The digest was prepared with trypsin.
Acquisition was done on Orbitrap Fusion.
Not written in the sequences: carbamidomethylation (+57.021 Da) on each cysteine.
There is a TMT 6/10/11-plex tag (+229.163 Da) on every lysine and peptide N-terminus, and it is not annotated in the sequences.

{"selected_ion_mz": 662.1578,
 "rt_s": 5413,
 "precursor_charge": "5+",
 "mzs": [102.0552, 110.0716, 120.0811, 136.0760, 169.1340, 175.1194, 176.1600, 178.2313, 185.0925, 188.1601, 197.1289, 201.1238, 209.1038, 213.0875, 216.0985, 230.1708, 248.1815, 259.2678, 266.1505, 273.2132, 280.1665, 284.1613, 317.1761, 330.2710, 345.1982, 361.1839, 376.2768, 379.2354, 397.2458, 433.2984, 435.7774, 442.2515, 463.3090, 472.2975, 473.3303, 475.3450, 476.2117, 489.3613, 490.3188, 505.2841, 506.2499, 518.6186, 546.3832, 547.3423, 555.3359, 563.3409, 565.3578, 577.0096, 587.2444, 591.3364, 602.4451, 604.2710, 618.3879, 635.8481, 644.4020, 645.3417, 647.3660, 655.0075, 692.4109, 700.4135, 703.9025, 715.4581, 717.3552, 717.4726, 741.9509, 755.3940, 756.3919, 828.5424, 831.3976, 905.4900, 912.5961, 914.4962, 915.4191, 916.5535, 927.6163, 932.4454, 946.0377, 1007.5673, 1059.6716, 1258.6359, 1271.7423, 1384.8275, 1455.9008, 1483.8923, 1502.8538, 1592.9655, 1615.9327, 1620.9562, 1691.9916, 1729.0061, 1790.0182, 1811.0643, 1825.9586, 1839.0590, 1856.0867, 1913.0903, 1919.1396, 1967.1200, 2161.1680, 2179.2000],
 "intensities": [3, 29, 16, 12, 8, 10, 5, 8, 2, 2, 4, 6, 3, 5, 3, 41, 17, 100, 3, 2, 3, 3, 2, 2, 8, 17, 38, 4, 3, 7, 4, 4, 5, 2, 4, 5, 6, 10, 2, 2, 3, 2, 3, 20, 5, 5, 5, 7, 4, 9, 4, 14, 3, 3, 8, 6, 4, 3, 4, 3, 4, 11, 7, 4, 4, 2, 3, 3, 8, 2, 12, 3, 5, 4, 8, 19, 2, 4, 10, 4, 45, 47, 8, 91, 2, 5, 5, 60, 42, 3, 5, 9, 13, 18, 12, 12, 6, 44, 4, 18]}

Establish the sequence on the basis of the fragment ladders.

The neutral mass calculated from the precursor m/z 662.1578 and charge 5+ is 3305.753 Da.

Beginning at water plus a proton (19.018), read the y ions from the C-terminus:
y1 175.1194: +156.1016 = R
y 361.1839: +186.0645 = a gap consistent with W, or A + D, or E + G
y 476.2117: +115.0278 = D
y 604.2710: +128.0593 = Q
y 717.3552: +113.0842 = L/I
y 831.3976: +114.0424 = N
y 932.4454: +101.0478 = T
From the last y ion to the whole peptide (MH+): 2374.31 = an unread stretch

b series | from N-terminus | start H+ (1.007):
b1 345.1982: +344.1909 = D with the terminal +229.16
b2 442.2515: +97.0533 = P
b3 555.3359: +113.0844 = L/I
b4 912.5961: +357.2602 = K(+229.16)
b5 1059.6716: +147.0755 = F
b7 1271.7423: +212.0707 = a gap consistent with D + P
b8 1384.8275: +113.0852 = L/I
b9 1483.8923: +99.0648 = V
b10 1620.9562: +137.0639 = H
b11 1691.9916: +71.0354 = A
b12 1839.0590: +147.0674 = F
b13 1967.1200: +128.0610 = Q
b15 2179.2000: +212.0800 = a gap consistent with D + P

Given the precursor mass, the b ion at 2179.2000 and the y ion at 932.4454 break bonds that are 196.12 apart: a gap consistent with P + V

Combined: DPLKF[212.0707 Da]LVHAFQ[212.0800 Da][196.12 Da]TNLQD[186.0645 Da]R. These steps give only the mass of each gap. L is written for L/I.

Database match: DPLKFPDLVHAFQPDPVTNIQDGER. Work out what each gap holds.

212.0707 = PD (calculated 212.080)
212.0800 = PD (calculated 212.080)
196.12 = PV (calculated 196.121)
186.0645 = GE (calculated 186.064)
The whole peptide comes to 3305.745 Da, against 3305.753 measured.

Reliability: 0.99
Labelled peaks:
ion	m/z
b9	1483.8923
b10	1620.9562
b8	1384.8275
b7	1271.7423
b13	1967.1200
b11	1691.9916
whole tag	230.1708
immonium H	110.0716
y8	932.4454
b12	1839.0590
b15	2179.2000
y3	361.1839
immonium F	120.0811
y5	604.2710
b4	912.5961
b5	1059.6716
y1	175.1194
a12	1811.0643
PV-CO internal	169.1340
a9	1455.9008
b1	345.1982
y7	831.3976
y6	717.3552
VT internal	201.1238
y4	476.2117
PD internal	213.0875
y8-NH3	915.4191
b3	555.3359
a10	1592.9655
PV internal	197.1289
b2	442.2515
y5-NH3	587.2444
immonium E	102.0552
HA internal	209.1038
TN internal	216.0985
PD-CO internal	185.0925
Another precursor seems to contribute: M[+15.9949]EIHTYEKEFFDLLK/4 at m/z 662.36, with y1 376.2768, y2 489.3613, b2 506.2499, y3 602.4451, y4 717.4726, b4 756.3919, y10 1790.0182